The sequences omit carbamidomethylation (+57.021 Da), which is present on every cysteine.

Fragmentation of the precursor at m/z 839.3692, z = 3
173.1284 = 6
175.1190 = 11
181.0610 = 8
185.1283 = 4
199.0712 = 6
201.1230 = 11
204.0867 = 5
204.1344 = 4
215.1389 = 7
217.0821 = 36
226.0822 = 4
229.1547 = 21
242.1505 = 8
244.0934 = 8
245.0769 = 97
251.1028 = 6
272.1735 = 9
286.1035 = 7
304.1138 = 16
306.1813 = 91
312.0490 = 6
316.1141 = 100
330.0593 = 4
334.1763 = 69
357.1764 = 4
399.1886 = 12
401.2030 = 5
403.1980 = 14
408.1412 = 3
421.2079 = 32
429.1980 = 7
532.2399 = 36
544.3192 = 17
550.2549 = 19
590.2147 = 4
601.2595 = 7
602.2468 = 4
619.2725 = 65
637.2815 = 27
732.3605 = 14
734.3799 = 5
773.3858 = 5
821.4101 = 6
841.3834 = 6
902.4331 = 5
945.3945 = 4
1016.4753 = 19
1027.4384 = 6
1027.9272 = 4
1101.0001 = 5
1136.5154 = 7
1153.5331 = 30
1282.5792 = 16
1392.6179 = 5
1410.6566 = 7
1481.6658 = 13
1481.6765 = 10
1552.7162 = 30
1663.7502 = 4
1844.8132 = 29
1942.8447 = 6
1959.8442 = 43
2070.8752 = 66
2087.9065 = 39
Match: DEAIQDYEAAQEHNENDQQIR [secure]
Precursor mass error: +0.4 ppm
Matched intensity: 52%
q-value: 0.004
Precursor neutral mass: 2515.086 Da
Termini: one end was not made by the enzyme
Residues the ladder does not order: D1-E2, A10-Q11, N16-D17, Q18-I20
Fragment matches: 175.1190 -> y1, 185.1283 -> int AI, 217.0821 -> a2, 242.1505 -> int IQ, 244.0934 -> int QD, 245.0769 -> b2, 316.1141 -> b3, 357.1764 -> int IQD, 401.2030 -> a4, 408.1412 -> int DYE, 429.1980 -> b4, 544.3192 -> y4, 773.3858 -> y6, 841.3834 -> y14++, 902.4331 -> y7, 1016.4753 -> y8, 1101.0001 -> y18++, 1136.5154 -> y19++, 1153.5331 -> y9, 1282.5792 -> y10, 1392.6179 -> y11-H2O, 1481.6765 -> y12, 1552.7162 -> y13, 1663.7502 -> y14-H2O, 1844.8132 -> y15, 1959.8442 -> y16, 2070.8752 -> y17-NH3, 2087.9065 -> y17

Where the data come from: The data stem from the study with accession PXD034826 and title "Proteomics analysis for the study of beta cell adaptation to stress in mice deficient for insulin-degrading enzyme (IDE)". The sample under study is from Mus musculus. The sample: strain: NOD; material: pancreatic islets. For digestion, trypsin was used. Acquisition instrument: timsTOF. Fragment peaks have been charge-reduced to 1+ wherever their charge could be determined.